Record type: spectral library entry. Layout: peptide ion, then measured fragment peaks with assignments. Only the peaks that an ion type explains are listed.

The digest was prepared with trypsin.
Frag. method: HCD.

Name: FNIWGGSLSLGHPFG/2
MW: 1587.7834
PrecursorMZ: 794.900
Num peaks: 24
120.080 52 immonium F
159.091 10 immonium W
200.139 7 int NI-CO
228.134 3 int NI
234.123 5 a2
245.091 20 b2-NH3
258.143 3 int GSL
262.118 100 b2
272.175 4 int IW-CO
292.139 2 int GHP
300.169 3 int IW
357.189 2 b3-H2O
375.202 8 b3
439.209 3 y4-H2O
457.220 3 y4
514.239 7 y5
561.278 3 b4
627.323 5 y6
714.354 8 y7
748.373 5 b14-H2O(2+)
827.439 3 y8
971.482 4 y10
1028.510 12 y11
1214.593 7 y12
Confidence: 99%